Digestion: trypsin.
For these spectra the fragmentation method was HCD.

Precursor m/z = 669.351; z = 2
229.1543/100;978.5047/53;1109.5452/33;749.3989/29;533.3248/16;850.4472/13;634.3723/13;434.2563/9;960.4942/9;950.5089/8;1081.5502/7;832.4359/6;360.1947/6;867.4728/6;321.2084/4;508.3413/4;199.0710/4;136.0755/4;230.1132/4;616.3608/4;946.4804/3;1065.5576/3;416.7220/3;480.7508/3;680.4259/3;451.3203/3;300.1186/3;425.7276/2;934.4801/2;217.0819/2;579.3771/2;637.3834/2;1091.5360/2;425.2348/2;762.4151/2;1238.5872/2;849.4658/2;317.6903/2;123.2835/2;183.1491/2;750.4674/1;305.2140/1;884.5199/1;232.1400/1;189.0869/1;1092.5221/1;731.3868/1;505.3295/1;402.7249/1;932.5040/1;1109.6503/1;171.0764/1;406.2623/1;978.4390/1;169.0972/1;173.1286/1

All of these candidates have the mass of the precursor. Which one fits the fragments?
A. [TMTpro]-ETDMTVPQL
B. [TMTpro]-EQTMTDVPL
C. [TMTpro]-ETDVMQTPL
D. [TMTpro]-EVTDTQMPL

Answer: D
Matches among the b and y ions: 1 for A, 3 for B, 4 for C and 9 for D.

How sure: 99%
Peak annotations: 189.0869 int TD-CO, 199.0710 int TD-H2O, 217.0819 int TD, 229.1543 y2, 230.1132 int TQ, 305.2140 cleaved tag, 360.1947 y3, 406.2623 a1, 434.2563 b1, 505.3295 a2, 533.3248 b2, 616.3608 b3-H2O, 634.3723 b3, 731.3868 b4-H2O, 749.3989 b4, 832.4359 b5-H2O, 850.4472 b5, 950.5089 a6, 960.4942 b6-H2O, 978.5047 b6, 1081.5502 a7, 1091.5360 b7-H2O, 1092.5221 b7-NH3, 1109.5452 b7